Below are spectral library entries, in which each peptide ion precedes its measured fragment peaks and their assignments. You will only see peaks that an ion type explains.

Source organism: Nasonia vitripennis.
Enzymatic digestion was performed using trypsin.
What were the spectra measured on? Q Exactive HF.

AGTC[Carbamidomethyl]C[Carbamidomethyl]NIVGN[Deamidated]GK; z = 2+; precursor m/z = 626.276
129.102 100 <y1-H2O>
130.086 18 <y1-NH3>
133.043 14 <imm(C(cam))>
147.113 47 <y1>
186.123 8 <y2-H2O>
204.134 27 <y2>
319.160 21 <y3>
376.181 53 <y4>
475.251 27 <y5>
511.719 7 <y9++>
702.380 8 <y7>
862.418 21 <y8>
Conf.: near certain

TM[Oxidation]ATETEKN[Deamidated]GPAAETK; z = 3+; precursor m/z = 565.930
129.102 100 <y1-H2O>
130.086 15 <y1-NH3>
147.113 30 <y1>
185.092 28 <b2-CH4SO>
226.117 12 <internal-GPA>
248.160 34 <y2>
249.090 32 <b2>
320.126 6 <b3>
448.241 9 <y4>
544.594 5 <p-CH4SO+++>
573.781 6 <y11++>
616.324 10 <y6>
673.351 38 <y7>
688.826 17 <y13++>
715.342 19 <y14-H2O++>
724.351 74 <y14++>
775.339 6 <b15++>
788.372 24 <y8>
797.863 6 <y15++>
916.470 6 <y9>
Conf.: near certain

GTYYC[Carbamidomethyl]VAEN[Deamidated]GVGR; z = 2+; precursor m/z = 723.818
136.075 100 <imm(Y)>
175.118 36 <y1>
304.126 49 <b3-H2O>
322.137 15 <b3>
388.228 40 <y4>
503.255 34 <y5>
632.302 14 <y6>
703.336 67 <y7>
802.396 42 <y8>
962.439 56 <y9>
1125.500 18 <y10>
Conf.: near certain

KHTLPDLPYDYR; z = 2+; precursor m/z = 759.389
110.071 51 <imm(H)>
136.075 68 <imm(Y)>
175.119 25 <y1>
239.113 24 <internal-HT>
266.160 38 <b2>
321.155 13 <y2-NH3>
338.181 100 <y2>
462.281 20 <b4-H2O>
480.293 22 <b4>
686.338 22 <y11-H2O++>
695.342 26 <y11++>
713.323 14 <y5>
750.382 18 <p-H2O++>
826.409 43 <y6>
1038.486 85 <y8>
1151.569 29 <y9>
1180.598 15 <b10>
1252.617 53 <y10>
Conf.: near certain